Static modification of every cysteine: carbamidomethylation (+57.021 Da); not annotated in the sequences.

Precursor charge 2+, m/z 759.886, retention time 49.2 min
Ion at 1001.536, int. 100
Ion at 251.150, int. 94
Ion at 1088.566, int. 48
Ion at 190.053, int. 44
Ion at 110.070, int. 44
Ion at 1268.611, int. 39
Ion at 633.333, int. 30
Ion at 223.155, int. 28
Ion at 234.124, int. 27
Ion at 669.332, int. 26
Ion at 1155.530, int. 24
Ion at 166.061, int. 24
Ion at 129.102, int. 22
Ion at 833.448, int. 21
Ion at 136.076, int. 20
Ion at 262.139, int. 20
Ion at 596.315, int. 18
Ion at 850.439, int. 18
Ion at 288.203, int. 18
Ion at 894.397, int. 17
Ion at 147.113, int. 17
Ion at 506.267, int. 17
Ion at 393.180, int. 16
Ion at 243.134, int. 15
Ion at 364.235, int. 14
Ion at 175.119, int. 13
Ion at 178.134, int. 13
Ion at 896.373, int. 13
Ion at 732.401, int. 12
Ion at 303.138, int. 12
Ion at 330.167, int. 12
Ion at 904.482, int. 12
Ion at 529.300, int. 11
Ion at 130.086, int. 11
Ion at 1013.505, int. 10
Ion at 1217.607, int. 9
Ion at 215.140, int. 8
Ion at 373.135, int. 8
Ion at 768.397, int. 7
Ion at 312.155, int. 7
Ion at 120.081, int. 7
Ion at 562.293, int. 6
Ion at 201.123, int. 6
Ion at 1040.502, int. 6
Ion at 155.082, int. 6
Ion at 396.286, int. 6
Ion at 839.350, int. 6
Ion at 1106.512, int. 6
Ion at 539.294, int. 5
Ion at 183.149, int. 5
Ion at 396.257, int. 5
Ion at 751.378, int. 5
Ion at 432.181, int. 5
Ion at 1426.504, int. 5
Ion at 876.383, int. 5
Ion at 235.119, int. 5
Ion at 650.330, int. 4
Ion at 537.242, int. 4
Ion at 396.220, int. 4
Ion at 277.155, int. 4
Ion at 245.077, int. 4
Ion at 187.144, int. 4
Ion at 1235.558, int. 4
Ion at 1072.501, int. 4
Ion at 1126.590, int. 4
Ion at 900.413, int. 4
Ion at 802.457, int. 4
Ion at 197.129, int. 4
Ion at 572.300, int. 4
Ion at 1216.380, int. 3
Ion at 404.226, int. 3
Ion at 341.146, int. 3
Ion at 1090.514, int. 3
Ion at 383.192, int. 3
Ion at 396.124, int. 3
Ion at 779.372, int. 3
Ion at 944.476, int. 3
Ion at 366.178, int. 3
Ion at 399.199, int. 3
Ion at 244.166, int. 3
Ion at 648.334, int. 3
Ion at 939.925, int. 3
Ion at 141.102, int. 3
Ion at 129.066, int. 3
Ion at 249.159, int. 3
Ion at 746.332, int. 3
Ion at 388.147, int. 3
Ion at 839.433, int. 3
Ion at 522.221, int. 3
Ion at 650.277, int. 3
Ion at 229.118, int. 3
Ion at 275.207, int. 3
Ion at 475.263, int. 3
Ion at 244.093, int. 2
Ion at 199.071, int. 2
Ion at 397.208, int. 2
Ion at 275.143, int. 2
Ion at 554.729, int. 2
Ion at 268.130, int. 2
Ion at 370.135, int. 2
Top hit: LHLDNSAVYLMDK - 99%
Elemental formula: C67H107N17O21S
Monoisotopic mass: 1517.7548 Da
Intensity explained: 39%
Measured neutral mass: 1517.757 Da
Annotated peaks: imm H at 110.070 | y1-H2O at 129.102 | y1-NH3 at 130.086 | imm Y at 136.076 | y1 at 147.113 | a2 at 223.155 | b2 at 251.150 | y2 at 262.139 | b3 at 364.235 | internal HLD at 366.178 | internal DNSA at 388.147 | y3 at 393.180 | y4 at 506.267 | y5 at 669.332 | b7 at 751.378 | y6 at 768.397 | y7 at 839.433 | b8 at 850.439 | b9 at 1013.505 | y9 at 1040.502 | b10 at 1126.590 | y10 at 1155.530 | y11 at 1268.611

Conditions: Material from Schistosoma mansoni was analysed. Conditions of this sample: material: esophageal fragment; time: adult, 45 days after mouse infection. Proteolysis was carried out with trypsin.